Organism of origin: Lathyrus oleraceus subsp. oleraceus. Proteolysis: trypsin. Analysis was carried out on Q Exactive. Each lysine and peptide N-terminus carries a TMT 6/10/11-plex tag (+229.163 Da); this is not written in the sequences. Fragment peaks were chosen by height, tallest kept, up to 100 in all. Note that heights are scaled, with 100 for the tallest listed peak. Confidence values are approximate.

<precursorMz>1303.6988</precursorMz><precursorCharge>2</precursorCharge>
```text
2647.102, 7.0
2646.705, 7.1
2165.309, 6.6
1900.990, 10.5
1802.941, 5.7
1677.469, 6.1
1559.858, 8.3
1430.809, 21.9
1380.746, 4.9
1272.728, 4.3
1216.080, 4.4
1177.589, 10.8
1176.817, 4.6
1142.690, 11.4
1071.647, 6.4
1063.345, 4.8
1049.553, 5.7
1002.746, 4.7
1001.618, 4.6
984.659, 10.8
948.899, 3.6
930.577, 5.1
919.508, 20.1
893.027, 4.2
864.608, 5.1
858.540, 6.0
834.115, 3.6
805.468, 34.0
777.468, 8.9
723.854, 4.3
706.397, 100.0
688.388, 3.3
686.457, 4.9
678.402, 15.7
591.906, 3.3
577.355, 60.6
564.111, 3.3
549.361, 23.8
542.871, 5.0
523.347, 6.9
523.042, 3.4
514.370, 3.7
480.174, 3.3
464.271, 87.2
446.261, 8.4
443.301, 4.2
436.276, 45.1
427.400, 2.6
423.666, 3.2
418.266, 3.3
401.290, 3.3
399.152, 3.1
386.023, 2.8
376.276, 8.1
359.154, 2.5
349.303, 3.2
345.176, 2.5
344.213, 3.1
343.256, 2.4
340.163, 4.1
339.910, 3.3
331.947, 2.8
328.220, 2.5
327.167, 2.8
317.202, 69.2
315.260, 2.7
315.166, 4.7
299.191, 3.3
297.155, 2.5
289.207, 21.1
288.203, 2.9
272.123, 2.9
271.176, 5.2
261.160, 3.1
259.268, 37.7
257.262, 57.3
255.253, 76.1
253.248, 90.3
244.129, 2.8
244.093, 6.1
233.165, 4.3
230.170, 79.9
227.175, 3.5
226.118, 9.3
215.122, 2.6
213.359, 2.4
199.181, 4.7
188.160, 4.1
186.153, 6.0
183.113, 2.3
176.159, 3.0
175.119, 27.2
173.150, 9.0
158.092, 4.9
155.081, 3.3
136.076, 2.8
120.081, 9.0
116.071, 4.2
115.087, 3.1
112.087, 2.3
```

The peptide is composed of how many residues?
Residue count: 23.

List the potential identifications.
SFIEVNEEGTEAAAATAATILLR
Confidence: 0.99

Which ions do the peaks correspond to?
y(1) (175.119), y(2) (288.203), y(3) (401.290), y(4) (514.370), y(6) (686.457), y(8) (858.540), y(11) (1071.647), y(12) (1142.690), y(19) (1900.990), b(1) (317.202), b(2) (464.271), b(3) (577.355), b(4) (706.397), b(5) (805.468), b(6) (919.508), b(8) (1177.589), y(1)-NH3 (158.092), y(2)-NH3 (271.176), b(2)-H2O (446.261), b(4)-H2O (688.388), a(1) (289.207), a(2) (436.276), a(3) (549.361), a(4) (678.402), a(5) (777.468), int. IL-CO (199.181), int. AAT-H2O (226.118), int. IL (227.175), int. FI-CO (233.165), int. NE (244.093), int. AAT (244.129), int. FI (261.160), int. EAA (272.123), int. AAAT (315.166), int. TIL (328.220), int. TAAT (345.176), int. GTEA (359.154), imm(R-NH3) (112.087), imm(F) (120.081), whole tag (230.170)